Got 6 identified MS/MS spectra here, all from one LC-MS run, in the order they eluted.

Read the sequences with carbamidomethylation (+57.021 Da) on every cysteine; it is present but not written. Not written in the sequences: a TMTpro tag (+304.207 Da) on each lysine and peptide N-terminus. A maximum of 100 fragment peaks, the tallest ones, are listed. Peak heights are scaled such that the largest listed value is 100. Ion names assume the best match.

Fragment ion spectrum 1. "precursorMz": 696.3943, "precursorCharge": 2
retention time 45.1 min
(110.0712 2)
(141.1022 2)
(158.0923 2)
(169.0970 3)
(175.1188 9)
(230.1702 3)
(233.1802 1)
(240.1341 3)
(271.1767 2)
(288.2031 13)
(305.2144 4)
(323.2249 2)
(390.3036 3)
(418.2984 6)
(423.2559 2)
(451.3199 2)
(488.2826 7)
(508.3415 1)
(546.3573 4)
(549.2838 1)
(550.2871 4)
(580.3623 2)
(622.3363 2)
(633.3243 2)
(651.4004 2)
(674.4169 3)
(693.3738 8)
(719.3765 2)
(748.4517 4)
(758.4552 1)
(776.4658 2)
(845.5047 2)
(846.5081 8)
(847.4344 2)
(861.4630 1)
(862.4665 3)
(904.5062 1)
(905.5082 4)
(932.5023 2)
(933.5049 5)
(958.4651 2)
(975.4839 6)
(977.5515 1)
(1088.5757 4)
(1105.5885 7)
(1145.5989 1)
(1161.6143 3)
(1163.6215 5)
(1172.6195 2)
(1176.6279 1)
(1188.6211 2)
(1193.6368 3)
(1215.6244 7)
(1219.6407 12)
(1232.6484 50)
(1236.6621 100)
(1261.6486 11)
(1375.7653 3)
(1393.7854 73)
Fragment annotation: 175.1188 = y(1) +R, 288.2031 = y(2) +L, 488.2826 = y(4) +AE, 418.2984 = b(1) +L, 546.3573 = b(2) +Q, 674.4169 = b(3) +Q, 904.5062 = b(5) +TE, 158.0923 = y(1)-NH3, 271.1767 = y(2)-NH3, 390.3036 = a(1), 305.2144 = whole tag
Leading candidate: LQQTEAELR (prob. 90%)
Molecular formula: C53[13C]7H103N15[15N]2O20
Observed mass: 1390.774 Da

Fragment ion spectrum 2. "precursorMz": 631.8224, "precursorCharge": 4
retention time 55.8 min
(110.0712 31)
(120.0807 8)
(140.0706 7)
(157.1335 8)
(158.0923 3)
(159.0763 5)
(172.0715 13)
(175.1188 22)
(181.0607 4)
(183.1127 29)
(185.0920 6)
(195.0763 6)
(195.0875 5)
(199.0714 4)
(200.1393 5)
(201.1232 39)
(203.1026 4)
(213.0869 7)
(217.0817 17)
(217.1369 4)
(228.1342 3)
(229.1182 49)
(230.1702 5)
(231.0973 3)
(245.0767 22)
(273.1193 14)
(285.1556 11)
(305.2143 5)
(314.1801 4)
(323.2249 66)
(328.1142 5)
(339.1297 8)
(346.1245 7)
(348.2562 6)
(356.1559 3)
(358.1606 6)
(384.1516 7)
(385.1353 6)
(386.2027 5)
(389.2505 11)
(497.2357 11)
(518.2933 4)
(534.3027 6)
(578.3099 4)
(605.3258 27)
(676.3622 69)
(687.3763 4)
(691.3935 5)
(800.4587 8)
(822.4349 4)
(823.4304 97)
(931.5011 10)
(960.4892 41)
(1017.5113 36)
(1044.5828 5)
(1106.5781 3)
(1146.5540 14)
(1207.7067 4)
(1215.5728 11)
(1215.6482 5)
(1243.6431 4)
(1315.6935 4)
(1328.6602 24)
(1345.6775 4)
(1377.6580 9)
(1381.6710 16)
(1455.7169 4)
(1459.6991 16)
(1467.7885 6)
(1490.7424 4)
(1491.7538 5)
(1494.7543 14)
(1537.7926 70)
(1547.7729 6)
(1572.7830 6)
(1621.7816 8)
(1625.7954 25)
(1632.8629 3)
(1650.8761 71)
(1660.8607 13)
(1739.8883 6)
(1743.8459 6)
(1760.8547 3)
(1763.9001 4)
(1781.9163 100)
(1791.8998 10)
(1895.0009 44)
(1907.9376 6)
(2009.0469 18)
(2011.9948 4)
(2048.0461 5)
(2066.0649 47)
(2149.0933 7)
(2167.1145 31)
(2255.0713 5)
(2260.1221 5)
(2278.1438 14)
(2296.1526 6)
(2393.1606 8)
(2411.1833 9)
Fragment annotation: 175.1188 = y(1) +R, 389.2505 = y(3) +TI, 518.2933 = y(4) +E, 605.3258 = y(5) +S, 676.3622 = y(6) +A, 823.4304 = y(7) +F, 960.4892 = y(8) +H, 1017.5113 = y(9) +G, 1146.5540 = y(10) +E, 158.0923 = y(1)-NH3, 1215.5728 = y(11)-H2O, 1328.6602 = y(12)-H2O, 1459.6991 = y(13)-H2O, 1572.7830 = y(14)-H2O, 1743.8459 = y(16)-H2O, 1490.7424 = b(11)-NH3, 273.1193 = int. TGN, 285.1556 = int. GNL, 328.1142 = int. DET-H2O, 346.1245 = int. DET, 386.2027 = int. TGNL, 110.0712 = Imm-H, 120.0807 = Imm-F, 305.2143 = whole tag, 1491.7538 = b(11)-NH3 isotope
Leading candidate: LDETGNLMISEGHFASETIR (prob. 90%)
Molecular formula: C102[13C]7H175N27[15N]2O37S
Observed mass: 2523.260 Da

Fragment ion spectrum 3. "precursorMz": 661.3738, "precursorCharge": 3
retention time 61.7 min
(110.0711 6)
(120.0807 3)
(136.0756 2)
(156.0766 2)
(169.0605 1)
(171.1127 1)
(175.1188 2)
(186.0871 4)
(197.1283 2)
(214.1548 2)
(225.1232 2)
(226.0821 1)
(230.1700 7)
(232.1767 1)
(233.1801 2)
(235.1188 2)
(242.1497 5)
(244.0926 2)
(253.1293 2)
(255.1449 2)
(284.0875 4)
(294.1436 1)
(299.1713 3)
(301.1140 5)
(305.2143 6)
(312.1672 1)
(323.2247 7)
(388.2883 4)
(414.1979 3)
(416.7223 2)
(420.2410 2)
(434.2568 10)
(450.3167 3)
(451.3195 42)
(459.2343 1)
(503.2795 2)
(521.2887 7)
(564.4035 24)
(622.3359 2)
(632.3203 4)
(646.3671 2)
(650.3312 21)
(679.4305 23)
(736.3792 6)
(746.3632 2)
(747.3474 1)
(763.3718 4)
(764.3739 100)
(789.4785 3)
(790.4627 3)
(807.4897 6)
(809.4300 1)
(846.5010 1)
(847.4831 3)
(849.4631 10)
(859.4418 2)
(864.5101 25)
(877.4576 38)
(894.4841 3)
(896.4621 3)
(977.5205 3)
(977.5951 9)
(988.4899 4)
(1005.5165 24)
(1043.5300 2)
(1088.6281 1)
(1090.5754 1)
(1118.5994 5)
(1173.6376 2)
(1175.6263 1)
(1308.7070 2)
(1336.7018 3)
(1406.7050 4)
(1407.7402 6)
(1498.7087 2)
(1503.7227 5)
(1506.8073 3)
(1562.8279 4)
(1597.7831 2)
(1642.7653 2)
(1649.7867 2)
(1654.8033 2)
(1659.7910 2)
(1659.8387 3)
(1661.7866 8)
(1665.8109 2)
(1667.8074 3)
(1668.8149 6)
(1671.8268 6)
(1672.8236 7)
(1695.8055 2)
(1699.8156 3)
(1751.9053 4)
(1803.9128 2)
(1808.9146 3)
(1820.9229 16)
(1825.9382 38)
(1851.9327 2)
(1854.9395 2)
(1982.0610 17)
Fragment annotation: 451.3195 = y(1) +K, 564.4035 = y(2) +L, 679.4305 = y(3) +D, 807.4897 = y(4) +Q, 864.5101 = y(5) +G, 977.5951 = y(6) +L, 434.2568 = b(1) +E, 521.2887 = b(2) +S, 650.3312 = b(3) +E, 764.3739 = b(4) +N, 877.4576 = b(5) +I, 1005.5165 = b(6) +Q, 1118.5994 = b(7) +L, 1175.6263 = b(8) +G, 789.4785 = y(4)-H2O, 790.4627 = y(4)-NH3, 846.5010 = y(5)-H2O, 847.4831 = y(5)-NH3, 1088.6281 = y(7)-NH3, 503.2795 = b(2)-H2O, 632.3203 = b(3)-H2O, 746.3632 = b(4)-H2O, 747.3474 = b(4)-NH3, 859.4418 = b(5)-H2O, 988.4899 = b(6)-NH3, 622.3359 = a(3), 736.3792 = a(4), 849.4631 = a(5), 977.5205 = a(6), 171.1127 = int. LG, 186.0871 = int. GQ, 214.1548 = int. IQ-CO, 226.0821 = int. EN-H2O, 242.1497 = int. IQ, 244.0926 = int. EN, 299.1713 = int. QLG, 301.1140 = int. GQD, 414.1979 = int. LGQD, 305.2143 = whole tag
Leading candidate: ESENIQLGQDLK (prob. 99%)
Molecular formula: C73[13C]14H146N18[15N]4O29
Observed mass: 1981.100 Da

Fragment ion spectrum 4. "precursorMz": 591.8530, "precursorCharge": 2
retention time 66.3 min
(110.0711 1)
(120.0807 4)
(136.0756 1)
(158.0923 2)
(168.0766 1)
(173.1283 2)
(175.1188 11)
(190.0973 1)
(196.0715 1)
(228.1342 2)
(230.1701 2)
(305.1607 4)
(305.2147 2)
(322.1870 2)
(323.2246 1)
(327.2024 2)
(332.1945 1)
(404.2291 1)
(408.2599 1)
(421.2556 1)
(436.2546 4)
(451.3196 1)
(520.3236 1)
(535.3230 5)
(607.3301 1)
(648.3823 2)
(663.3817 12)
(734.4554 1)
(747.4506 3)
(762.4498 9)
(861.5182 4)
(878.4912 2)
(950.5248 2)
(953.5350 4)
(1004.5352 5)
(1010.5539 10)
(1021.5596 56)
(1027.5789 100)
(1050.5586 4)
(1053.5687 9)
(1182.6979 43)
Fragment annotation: 175.1188 = y(1) +R, 322.1870 = y(2) +F, 421.2556 = y(3) +V, 520.3236 = y(4) +V, 648.3823 = y(5) +Q, 747.4506 = y(6) +V, 436.2546 = b(1) +M, 535.3230 = b(2) +V, 663.3817 = b(3) +Q, 762.4498 = b(4) +V, 861.5182 = b(5) +V, 158.0923 = y(1)-NH3, 305.1607 = y(2)-NH3, 404.2291 = y(3)-NH3, 408.2599 = a(1), 734.4554 = a(4), 1182.6979 = precursor, 327.2024 = int. VQV, 120.0807 = Imm-F, 305.2147 = whole tag
Leading candidate: MVQVVFR (prob. 99%)
Molecular formula: C48[13C]7H92N12[15N]2O12S
Source protein: Lysophosphatidic acid phosphatase type 6 (Acp6, F6Q1U6)
Observed mass: 1181.691 Da

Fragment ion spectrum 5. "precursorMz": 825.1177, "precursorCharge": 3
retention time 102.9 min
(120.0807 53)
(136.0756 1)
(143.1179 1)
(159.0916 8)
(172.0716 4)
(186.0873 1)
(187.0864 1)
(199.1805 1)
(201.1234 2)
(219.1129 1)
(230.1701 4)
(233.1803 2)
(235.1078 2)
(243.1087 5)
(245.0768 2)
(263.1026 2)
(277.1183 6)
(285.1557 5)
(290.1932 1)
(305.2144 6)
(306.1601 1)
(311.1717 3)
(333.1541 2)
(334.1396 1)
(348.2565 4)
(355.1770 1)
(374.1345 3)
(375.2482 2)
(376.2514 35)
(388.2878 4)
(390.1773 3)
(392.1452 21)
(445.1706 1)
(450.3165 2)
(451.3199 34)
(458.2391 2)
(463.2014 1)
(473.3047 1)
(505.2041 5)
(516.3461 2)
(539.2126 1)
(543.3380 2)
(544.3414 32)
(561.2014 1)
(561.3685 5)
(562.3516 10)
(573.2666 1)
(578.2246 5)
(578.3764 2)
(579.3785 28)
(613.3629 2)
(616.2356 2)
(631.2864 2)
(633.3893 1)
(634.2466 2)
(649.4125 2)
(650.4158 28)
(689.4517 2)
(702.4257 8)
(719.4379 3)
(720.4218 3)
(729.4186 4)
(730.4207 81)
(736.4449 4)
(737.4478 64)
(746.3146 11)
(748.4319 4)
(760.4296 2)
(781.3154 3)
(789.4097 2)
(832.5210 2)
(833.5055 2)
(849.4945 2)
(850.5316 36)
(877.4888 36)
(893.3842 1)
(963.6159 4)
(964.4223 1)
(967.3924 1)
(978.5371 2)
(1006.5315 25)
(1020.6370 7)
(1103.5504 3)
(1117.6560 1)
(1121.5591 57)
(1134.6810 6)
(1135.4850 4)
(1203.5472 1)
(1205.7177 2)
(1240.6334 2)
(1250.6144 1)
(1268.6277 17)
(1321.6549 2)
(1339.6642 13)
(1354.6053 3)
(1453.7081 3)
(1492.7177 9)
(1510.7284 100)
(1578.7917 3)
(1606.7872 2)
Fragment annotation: 451.3199 = y(1) +K, 579.3785 = y(2) +Q, 290.1932 = y(2)++, 650.4158 = y(3) +A, 737.4478 = y(4) +S, 850.5316 = y(5) +L, 963.6159 = y(6) +L, 1020.6370 = y(7) +G, 1134.6810 = y(8) +N, 1205.7177 = y(9) +A, 376.2514 = b(1) +A, 473.3047 = b(2) +P, 544.3414 = b(3) +A, 730.4207 = b(4) +W, 877.4888 = b(5) +F, 1006.5315 = b(6) +E, 1121.5591 = b(7) +D, 1268.6277 = b(8) +F, 1339.6642 = b(9) +A, 1453.7081 = b(10) +N, 1510.7284 = b(11) +G, 561.3685 = y(2)-H2O, 562.3516 = y(2)-NH3, 633.3893 = y(3)-NH3, 719.4379 = y(4)-H2O, 720.4218 = y(4)-NH3, 832.5210 = y(5)-H2O, 833.5055 = y(5)-NH3, 1117.6560 = y(8)-NH3, 1103.5504 = b(7)-H2O, 1250.6144 = b(8)-H2O, 1321.6549 = b(9)-H2O, 1492.7177 = b(11)-H2O, 1606.7872 = b(12)-NH3, 348.2565 = a(1), 516.3461 = a(3), 702.4257 = a(4), 849.4945 = a(5), 978.5371 = a(6), 1240.6334 = a(8), 172.0716 = int. NG, 186.0873 = int. AN, 201.1234 = int. LS, 219.1129 = int. FA, 235.1078 = int. DF-CO, 243.1087 = int. ANG, 245.0768 = int. ED, 263.1026 = int. DF, 277.1183 = int. FE, 285.1557 = int. NGL, 333.1541 = int. FAN, 334.1396 = int. DFA, 355.1770 = int. PAW, 374.1345 = int. FED-H2O, 390.1773 = int. FANG, 392.1452 = int. FED, 539.2126 = int. FEDF, 578.2246 = int. WFED, 631.2864 = int. PAWFE, 746.3146 = int. PAWFED, 120.0807 = Imm-F, 159.0916 = Imm-W, 305.2144 = whole tag
Leading candidate: APAWFEDFANGLLSAQK (prob. 99%)
Molecular formula: C103[13C]14H175N23[15N]4O31
Observed mass: 2472.331 Da

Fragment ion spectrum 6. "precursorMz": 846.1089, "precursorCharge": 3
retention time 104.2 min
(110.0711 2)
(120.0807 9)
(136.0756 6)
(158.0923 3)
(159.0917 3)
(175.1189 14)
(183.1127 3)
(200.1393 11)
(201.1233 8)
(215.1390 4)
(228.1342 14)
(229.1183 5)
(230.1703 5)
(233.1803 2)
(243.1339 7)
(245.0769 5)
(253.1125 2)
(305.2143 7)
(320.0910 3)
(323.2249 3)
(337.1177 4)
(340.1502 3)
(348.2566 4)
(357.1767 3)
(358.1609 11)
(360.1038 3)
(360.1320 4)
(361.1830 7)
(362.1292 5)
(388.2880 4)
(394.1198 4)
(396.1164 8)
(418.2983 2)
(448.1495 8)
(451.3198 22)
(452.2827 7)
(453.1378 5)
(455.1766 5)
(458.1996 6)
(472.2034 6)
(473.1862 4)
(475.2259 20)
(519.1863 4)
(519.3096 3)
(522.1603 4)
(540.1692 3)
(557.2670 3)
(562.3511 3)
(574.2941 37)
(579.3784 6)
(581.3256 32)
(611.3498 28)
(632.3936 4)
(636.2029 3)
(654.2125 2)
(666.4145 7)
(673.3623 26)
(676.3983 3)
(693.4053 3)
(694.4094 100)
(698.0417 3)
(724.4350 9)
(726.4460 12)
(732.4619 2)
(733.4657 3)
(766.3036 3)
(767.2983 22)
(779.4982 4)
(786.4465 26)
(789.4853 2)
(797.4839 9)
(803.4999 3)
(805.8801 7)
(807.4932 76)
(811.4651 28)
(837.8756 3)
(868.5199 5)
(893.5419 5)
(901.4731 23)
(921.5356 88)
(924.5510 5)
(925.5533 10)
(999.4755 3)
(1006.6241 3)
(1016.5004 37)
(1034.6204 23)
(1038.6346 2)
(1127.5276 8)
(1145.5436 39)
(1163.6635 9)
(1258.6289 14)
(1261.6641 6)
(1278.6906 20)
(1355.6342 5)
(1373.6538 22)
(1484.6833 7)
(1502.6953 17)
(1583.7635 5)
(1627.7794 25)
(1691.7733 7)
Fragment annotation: 175.1189 = y(1) +R, 361.1830 = y(3) +GE, 475.2259 = y(4) +N, 574.2941 = y(5) +V, 673.3623 = y(6) +V, 786.4465 = y(7) +L, 901.4731 = y(8) +D, 1016.5004 = y(9) +D, 1145.5436 = y(10) +E, 1258.6289 = y(11) +L, 1373.6538 = y(12) +D, 1502.6953 = y(13) +E, 452.2827 = b(1) +F, 581.3256 = b(2) +E, 694.4094 = b(3) +L, 807.4932 = b(4) +I, 921.5356 = b(5) +N, 1034.6204 = b(6) +I, 1163.6635 = b(7) +E, 1278.6906 = b(8) +D, 158.0923 = y(1)-NH3, 458.1996 = y(4)-NH3, 557.2670 = y(5)-NH3, 999.4755 = y(9)-NH3, 1127.5276 = y(10)-H2O, 1355.6342 = y(12)-H2O, 1484.6833 = y(13)-H2O, 676.3983 = b(3)-H2O, 789.4853 = b(4)-H2O, 1261.6641 = b(8)-NH3, 666.4145 = a(3), 779.4982 = a(4), 893.5419 = a(5), 1006.6241 = a(6), 200.1393 = int. IN-CO, 201.1233 = int. DL-CO, 215.1390 = int. EL-CO, 228.1342 = int. IN, 229.1183 = int. DL, 243.1339 = int. EL, 245.0769 = int. ED, 340.1502 = int. IED-H2O, 357.1767 = int. NIE, 358.1609 = int. IED, 360.1038 = int. EDD, 472.2034 = int. NIED, 473.1862 = int. DLED, 120.0807 = Imm-F, 305.2143 = whole tag
Leading candidate: FELINIEDLEDDLVVNGER (prob. 99%)
Molecular formula: C105[13C]7H179N25[15N]2O39
Observed mass: 2535.305 Da

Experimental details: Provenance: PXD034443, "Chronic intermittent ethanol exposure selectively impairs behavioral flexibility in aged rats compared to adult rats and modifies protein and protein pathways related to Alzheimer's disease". Taxonomy: Rattus norvegicus. Recorded for this sample: material: hippocampus; time: young adult (8 weeks old at start); tmt mix: ethanol gavage and water gavage rats; fraction: 17. The proteins were cleaved with trypsin. Which instrument? Q Exactive HF.